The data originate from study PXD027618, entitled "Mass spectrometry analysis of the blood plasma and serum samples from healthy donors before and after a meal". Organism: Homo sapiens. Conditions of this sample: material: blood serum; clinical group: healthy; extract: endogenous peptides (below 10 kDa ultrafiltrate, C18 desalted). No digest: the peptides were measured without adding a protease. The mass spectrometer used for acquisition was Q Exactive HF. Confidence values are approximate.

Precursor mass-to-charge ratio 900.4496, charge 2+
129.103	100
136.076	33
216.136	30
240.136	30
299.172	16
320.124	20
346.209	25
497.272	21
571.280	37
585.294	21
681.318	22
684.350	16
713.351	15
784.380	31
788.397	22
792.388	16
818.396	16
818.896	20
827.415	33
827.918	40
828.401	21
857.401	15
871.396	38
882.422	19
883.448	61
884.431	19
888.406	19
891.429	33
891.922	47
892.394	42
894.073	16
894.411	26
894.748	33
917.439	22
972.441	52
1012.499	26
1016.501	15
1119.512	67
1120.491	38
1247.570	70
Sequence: (pyro)-QKKESEAVEWQQKAQ
Match probability: 99%
Modified residues: cyclisation to pyroglutamate on the N-terminus; Molecular formula: C78H122N22O27; Share of listed intensity explained: 38%; Backbone bonds with an ion: 8 of 14; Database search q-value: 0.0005; Protein: Moesin (MSN, P26038); Measured neutral mass: 1798.885 Da; Order not fixed by the main ion series: Q1-K2, K3-E4, S5-E6, W10-Q12, K13-A14
Assigned peaks:
346.209  y3
788.397  y6
917.439  y7
1016.501  y8
240.136  b2
497.272  b4
713.351  b6
784.380  b7
883.448  b8
1012.499  b9
827.415  b14^2
585.294  y5-17
818.396  b14-18^2
818.896  b14-17^2
891.429  prec-18^2
891.922  prec-17^2
827.918  b14^2 13C